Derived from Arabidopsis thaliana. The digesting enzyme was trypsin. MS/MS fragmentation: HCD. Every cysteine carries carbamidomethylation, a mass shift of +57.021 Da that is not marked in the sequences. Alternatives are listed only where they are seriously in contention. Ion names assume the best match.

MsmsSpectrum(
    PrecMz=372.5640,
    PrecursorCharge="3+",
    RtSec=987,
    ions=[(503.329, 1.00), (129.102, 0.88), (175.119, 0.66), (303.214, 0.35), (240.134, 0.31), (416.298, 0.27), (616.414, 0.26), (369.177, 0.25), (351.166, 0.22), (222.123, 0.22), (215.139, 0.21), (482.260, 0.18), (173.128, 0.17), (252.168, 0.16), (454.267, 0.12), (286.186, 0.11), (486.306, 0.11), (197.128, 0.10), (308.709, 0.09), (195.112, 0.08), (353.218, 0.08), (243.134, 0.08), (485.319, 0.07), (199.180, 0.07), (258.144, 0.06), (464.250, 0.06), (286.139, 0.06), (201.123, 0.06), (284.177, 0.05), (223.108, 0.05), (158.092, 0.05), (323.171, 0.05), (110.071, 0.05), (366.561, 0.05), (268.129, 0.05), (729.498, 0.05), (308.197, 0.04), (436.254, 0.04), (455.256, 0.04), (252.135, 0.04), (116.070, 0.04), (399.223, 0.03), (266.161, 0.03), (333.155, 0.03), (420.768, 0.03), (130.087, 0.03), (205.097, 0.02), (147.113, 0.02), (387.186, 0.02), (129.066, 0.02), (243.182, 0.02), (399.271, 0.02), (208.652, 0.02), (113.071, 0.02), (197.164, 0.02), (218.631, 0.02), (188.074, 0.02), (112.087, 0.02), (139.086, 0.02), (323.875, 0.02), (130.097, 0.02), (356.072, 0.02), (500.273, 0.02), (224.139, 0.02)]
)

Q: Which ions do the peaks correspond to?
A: 112.09 -> R-NH3 immonium, 158.09 -> y1-NH3, 173.13 -> int(IS-CO), 175.12 -> y1, 201.12 -> int(IS), 208.65 -> y3(2+), 215.14 -> int(EL-CO), 240.13 -> b2-H2O, 243.13 -> int(EL), 252.17 -> y4(2+), 258.14 -> b2, 286.19 -> y2-NH3, 303.21 -> y2, 308.71 -> y5(2+), 366.56 -> precursor-H2O(3+), 369.18 -> b3-H2O, 387.19 -> b3, 399.27 -> y3-NH3, 416.30 -> y3, 420.77 -> y7-H2O(2+), 482.26 -> b4-H2O, 485.32 -> y4-H2O, 486.31 -> y4-NH3, 500.27 -> b4, 503.33 -> y4, 616.41 -> y5, 729.50 -> y6

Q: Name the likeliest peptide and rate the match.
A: EKELISLKR - high, 99%

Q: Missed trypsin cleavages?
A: Yes, 2: after K2 and K8.

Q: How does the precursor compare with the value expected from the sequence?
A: The calculated m/z equals 372.5643; accordingly, the error equals -0.7 ppm.

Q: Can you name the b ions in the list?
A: b2, b3 and b4.

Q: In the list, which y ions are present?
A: y1, y2, y3, y4, y5 and y6.